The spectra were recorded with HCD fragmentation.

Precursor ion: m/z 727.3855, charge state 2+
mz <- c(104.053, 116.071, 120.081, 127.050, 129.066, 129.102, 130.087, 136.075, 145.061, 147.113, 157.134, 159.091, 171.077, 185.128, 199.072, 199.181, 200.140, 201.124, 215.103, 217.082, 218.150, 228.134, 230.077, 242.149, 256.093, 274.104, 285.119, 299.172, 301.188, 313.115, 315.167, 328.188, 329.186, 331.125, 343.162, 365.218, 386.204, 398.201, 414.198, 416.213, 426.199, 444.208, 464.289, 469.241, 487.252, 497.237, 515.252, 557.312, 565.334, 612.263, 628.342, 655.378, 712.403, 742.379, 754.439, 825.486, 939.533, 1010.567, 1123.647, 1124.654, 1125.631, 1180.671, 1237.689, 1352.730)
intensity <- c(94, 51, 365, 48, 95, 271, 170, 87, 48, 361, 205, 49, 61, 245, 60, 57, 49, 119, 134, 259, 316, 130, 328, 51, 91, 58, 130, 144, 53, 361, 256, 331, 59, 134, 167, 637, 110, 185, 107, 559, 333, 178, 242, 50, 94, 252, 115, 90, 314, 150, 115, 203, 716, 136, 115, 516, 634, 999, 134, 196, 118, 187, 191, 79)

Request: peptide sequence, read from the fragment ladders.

Precursor m/z 727.3855 at 2+ works out to 1452.756 Da neutral mass.

With water plus a proton (19.018) as the starting point, the y ladder from the C-terminus reads:
y1 147.113: +128.095 = K
y2 218.150: +71.037 = A
y3 365.218: +147.068 = F
y4 464.289: +99.071 = V
y5 565.334: +101.045 = T
y6 712.403: +147.069 = F
y7 825.486: +113.083 = L/I
y8 939.533: +114.047 = N
y9 1010.567: +71.034 = A
y10 1123.647: +113.080 = L/I
y11 1180.671: +57.024 = G
y12 1237.689: +57.018 = G
y13 1352.730: +115.041 = tentatively D
Gap between the last y ion and the whole peptide (MH+): 101.03 = T

b fragments, read from the N-terminus, starting with one proton (1.007):
b2 217.082: +216.075 = possibly D + T, or E + S (order not shown)
b3 274.104: +57.022 = G
b4 331.125: +57.021 = G
b5 444.208: +113.083 = L/I
b6 515.252: +71.044 = A
b8 742.379: +227.127 = possibly A + R, or L/I + N, or Q + V (order not shown)

Sequence with mass gaps: T[gap 115.041]GGLANLFTVFAK. Leu and Ile weigh the same, so both are written L.

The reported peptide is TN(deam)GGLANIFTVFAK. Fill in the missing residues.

115.041 Da is N(deam), whose residues add up to 115.027.
Whole peptide: calculated 1452.761 Da, measured 1452.756.

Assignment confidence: 99%
Fragment matches: 147.113 [y1], 218.150 [y2], 365.218 [y3], 464.289 [y4], 565.334 [y5], 712.403 [y6], 825.486 [y7], 939.533 [y8], 1010.567 [y9], 1123.647 [y10], 1180.671 [y11], 1237.689 [y12], 1352.730 [y13], 217.082 [b2], 274.104 [b3], 331.125 [b4], 444.208 [b5], 515.252 [b6], 742.379 [b8], 129.102 [y1-H2O], 130.087 [y1-NH3], 200.140 [y2-H2O], 201.124 [y2-NH3], 199.072 [b2-H2O], 256.093 [b3-H2O], 313.115 [b4-H2O], 426.199 [b5-H2O], 497.237 [b6-H2O], 612.263 [b7-NH3], 416.213 [a5], 487.252 [a6], 157.134 [int LA-CO], 185.128 [int LA], 228.134 [int NI], 230.077 [int N(deam)GG], 242.149 [int GLA], 299.172 [int LAN], 343.162 [int N(deam)GGL], 120.081 [imm F]